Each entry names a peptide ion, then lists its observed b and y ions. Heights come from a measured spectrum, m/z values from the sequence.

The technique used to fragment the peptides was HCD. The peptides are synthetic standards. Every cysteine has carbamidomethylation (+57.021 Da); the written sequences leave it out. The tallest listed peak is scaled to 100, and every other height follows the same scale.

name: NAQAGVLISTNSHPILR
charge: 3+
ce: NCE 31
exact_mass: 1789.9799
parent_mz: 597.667
MZ: [175.119, 186.087, 249.674, 288.203, 314.146, 361.719, 385.183, 401.287, 418.741, 469.264, 498.340, 512.780, 541.273, 569.322, 625.864, 635.399, 675.399, 703.909, 722.431, 739.428, 752.399, 803.457, 836.474, 937.521, 1024.553, 1137.637, 1250.722, 1349.790, 1406.811]
intensity: [75, 59, 1, 14, 67, 1, 20, 1, 5, 20, 90, 60, 16, 56, 33, 11, 7, 33, 18, 18, 2, 12, 17, 29, 100, 28, 17, 1, 3]
label: ["y1", "b2", "y4 2+", "y2", "b3", "y6 2+", "b4", "y3", "y7 2+", "y8 2+", "y4", "y9 2+", "b6", "y10 2+", "y11 2+", "y5", "y12 2+", "y13 2+", "y6", "y14 2+", "b15 2+", "y15 2+", "y7", "y8", "y9", "y10", "y11", "y12", "y13"]

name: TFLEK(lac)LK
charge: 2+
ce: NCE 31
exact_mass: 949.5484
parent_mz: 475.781
MZ: [147.113, 249.123, 260.197, 295.181, 346.187, 351.723, 362.207, 425.258, 460.313, 491.250, 589.356, 691.366, 702.440, 804.450, 849.508]
intensity: [8, 37, 8, 1, 1, 2, 3, 7, 19, 1, 30, 1, 100, 1, 8]
label: ["y1", "b2", "y2", "y4 2+", "b5 2+", "y5 2+", "b3", "y6 2+", "y3", "b4", "y4", "b5", "y5", "b6", "y6"]

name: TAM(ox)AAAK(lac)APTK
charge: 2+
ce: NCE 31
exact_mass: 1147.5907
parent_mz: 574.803
MZ: [147.113, 173.092, 248.160, 308.687, 320.127, 344.205, 345.213, 379.724, 391.165, 415.243, 416.250, 451.226, 462.202, 488.760, 524.279, 533.239, 616.366, 687.404, 733.355, 758.441, 804.392, 829.478, 976.513, 1002.492, 1047.550]
intensity: [12, 41, 5, 1, 30, 2, 80, 2, 16, 1, 38, 2, 12, 24, 2, 3, 35, 75, 1, 89, 2, 100, 27, 1, 2]
label: ["y1", "b2", "y2", "y5 2+", "b3", "y6 2+", "y3", "y7 2+", "b4", "y8 2+", "y4", "b9 2+", "b5", "y9 2+", "y10 2+", "b6", "y5", "y6", "b7", "y7", "b8", "y8", "y9", "b10", "y10"]

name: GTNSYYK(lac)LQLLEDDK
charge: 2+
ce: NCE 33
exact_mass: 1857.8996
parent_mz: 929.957
MZ: [147.113, 159.076, 262.140, 273.119, 360.151, 377.167, 506.209, 523.215, 619.293, 668.853, 686.278, 732.377, 860.436, 886.394, 973.520, 1127.537, 1173.636, 1336.699, 1499.763, 1586.795, 1700.838]
intensity: [18, 14, 40, 8, 17, 37, 51, 7, 63, 2, 4, 65, 44, 2, 93, 5, 74, 100, 20, 12, 2]
label: ["y1", "b2", "y2", "b3", "b4", "y3", "y4", "b5", "y5", "y10 2+", "b6", "y6", "y7", "b7", "y8", "b9", "y9", "y10", "y11", "y12", "y13"]

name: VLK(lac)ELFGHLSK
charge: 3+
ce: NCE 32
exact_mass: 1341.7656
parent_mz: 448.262
MZ: [147.113, 213.160, 234.145, 242.648, 271.158, 344.692, 347.229, 401.235, 401.739, 413.276, 465.756, 484.288, 541.309, 542.318, 565.814, 622.356, 655.403, 688.378, 801.462, 802.471, 930.504, 1130.620]
intensity: [100, 25, 61, 3, 15, 14, 33, 11, 4, 27, 12, 16, 59, 23, 72, 56, 4, 67, 60, 20, 45, 4]
label: ["y1", "b2", "y2", "y4 2+", "y5 2+", "y6 2+", "y3", "y7 2+", "b6 2+", "b3", "y8 2+", "y4", "y5", "b4", "y9 2+", "y10 2+", "b5", "y6", "y7", "b6", "y8", "y9"]